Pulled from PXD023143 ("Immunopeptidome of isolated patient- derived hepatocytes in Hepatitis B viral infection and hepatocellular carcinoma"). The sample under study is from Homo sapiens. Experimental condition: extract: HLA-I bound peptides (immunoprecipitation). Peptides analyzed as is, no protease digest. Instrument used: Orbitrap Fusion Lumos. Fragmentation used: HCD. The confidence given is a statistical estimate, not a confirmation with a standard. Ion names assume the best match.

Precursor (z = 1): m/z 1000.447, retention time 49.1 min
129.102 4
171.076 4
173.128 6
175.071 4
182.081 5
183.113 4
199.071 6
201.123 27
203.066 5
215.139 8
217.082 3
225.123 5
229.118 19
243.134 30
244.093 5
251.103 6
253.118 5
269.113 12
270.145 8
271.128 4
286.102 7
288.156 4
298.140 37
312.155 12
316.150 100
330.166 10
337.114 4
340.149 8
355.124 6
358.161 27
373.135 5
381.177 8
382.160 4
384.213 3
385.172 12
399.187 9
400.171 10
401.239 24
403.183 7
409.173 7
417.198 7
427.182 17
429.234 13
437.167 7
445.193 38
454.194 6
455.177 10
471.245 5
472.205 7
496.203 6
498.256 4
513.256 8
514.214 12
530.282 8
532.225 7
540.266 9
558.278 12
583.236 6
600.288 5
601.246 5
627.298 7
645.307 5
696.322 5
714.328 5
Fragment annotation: b3 = 316.150; internal SDLE = 445.193; internal DLE = 358.161; b2 = 201.123; a4 = 401.239; b4 = 429.234; y2 = 269.113; b5 = 558.278; internal LES-H2O = 312.155; internal LES = 330.166; b5-H2O = 540.266; internal DLE-H2O = 340.149; a5 = 530.282; b6-H2O = 627.298; internal LESS = 417.198; y2-H2O = 251.103; a2 = 173.128; y1 = 182.081; b6 = 645.307; b7-H2O = 714.328; a3 = 288.156
Ranked matches:
- LSDLESSSY | 99%
Modified residues: none
Formula: C42H65N9O19
Calculated mass: 999.4397 Da
Bond coverage: 7 of 8
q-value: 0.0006
Protein match: Nuclear factor 1 A-type (NFIA, Q12857)
Location: 246-254
Species: Homo sapiens
Observed mass: 999.440 Da
Order not shown by the fragments: L1-S2